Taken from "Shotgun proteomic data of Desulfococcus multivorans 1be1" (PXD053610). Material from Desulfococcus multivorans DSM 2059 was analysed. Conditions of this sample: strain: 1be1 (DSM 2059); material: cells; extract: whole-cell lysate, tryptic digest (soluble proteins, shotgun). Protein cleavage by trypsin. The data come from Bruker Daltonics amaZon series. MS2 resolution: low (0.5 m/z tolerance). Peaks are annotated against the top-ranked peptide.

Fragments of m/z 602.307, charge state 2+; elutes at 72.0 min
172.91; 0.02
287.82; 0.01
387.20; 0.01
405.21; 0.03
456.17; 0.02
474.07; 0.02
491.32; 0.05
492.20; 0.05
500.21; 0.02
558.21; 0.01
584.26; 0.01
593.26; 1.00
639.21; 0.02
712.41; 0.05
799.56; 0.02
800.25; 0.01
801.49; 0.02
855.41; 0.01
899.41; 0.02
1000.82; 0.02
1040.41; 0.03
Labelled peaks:
m/z 405.21: b4
m/z 639.21: b6 +SF
m/z 855.41: b8 +TD
m/z 491.32: y9-H2O++
m/z 387.20: b4-H2O
m/z 1040.41: b10-NH3
m/z 593.26: precursor-H2O++
Possible peptides:
1. FGTVSFTDTTK (confidence 0.99)
Calculated mass: 1202.5819 Da | Matched intensity: 79% | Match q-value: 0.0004 | Precursor neutral mass: 1202.599 Da